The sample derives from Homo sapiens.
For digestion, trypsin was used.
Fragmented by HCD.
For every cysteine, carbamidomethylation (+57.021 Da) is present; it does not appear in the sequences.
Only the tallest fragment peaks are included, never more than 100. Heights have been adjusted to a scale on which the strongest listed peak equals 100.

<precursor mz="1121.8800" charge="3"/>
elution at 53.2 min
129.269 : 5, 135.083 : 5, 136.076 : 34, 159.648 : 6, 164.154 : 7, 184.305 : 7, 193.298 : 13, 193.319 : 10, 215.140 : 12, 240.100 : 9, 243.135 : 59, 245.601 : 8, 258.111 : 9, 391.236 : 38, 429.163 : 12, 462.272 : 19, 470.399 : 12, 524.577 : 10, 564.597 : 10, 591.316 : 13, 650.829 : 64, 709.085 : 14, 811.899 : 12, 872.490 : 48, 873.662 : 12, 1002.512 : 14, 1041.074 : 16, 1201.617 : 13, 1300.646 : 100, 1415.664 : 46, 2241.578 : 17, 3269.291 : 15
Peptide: IEVEQALAHPYLEQYYDPSDEPIAEAPFK selected as M+1
Conf.: 0.85
Modifications: none | Monoisotopic mass: 3361.6031 Da | Share of listed intensity explained: 69% | Protein: Mitogen-activated protein kinase 1 (MAPK1, P28482) | Order taken from the database: I1-E2, V3-Y16, P18-E21, P22-A24, P27-K29
Fragment matches: 391.236 [y3], 462.272 [y4], 591.316 [y5], 872.490 [y8], 1300.646 [y12], 650.829 [y12^2], 1415.664 [y13], 243.135 [b2], 215.140 [a2], 240.100 [internal EQ-18], 258.111 [internal EQ], 429.163 [internal PSDE], 136.076 [imm. Y]